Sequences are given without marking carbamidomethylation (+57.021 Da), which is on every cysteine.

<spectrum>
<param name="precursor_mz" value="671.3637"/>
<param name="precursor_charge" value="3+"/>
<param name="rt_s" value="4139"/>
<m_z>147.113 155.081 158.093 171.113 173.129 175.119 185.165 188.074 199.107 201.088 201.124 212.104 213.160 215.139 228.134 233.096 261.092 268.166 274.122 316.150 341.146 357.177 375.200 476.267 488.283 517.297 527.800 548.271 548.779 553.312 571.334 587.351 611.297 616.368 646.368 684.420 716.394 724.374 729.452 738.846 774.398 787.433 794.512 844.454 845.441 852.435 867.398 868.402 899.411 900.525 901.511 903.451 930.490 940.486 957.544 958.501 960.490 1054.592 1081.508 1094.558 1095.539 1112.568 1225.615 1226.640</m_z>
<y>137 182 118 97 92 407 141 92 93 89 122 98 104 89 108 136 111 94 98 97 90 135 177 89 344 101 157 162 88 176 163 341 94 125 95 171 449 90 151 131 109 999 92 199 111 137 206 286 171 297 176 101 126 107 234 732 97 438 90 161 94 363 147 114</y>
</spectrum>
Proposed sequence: RW[Oxidation]LVLCNPGLAEVIAER - 0.70; other - 0.30
Interpreted peaks:
m/z 155.081: PG internal
m/z 158.093: y1-NH3
m/z 171.113: GL internal
m/z 175.119: y1
m/z 185.165: LV-CO internal
m/z 201.088: AE internal
m/z 212.104: NP internal
m/z 213.160: LV internal
m/z 268.166: PGL internal
m/z 274.122: LC internal
m/z 375.200: y3
m/z 488.283: y4
m/z 527.800: y10 2+
m/z 548.271: b9-NH3 2+
m/z 571.334: b4
m/z 587.351: y5
m/z 684.420: b5
m/z 716.394: y6
m/z 787.433: y7
m/z 844.454: b6
m/z 900.525: y8
m/z 940.486: b7-H2O
m/z 957.544: y9
m/z 958.501: b7
m/z 1054.592: y10
m/z 1094.558: b9-H2O
m/z 1095.539: b9-NH3
m/z 1112.568: b9

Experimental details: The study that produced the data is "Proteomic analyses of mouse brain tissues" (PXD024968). Organism: Mus musculus. enzyme=trypsin. The instrument in this experiment was Q Exactive HF; ions were fragmented by HCD.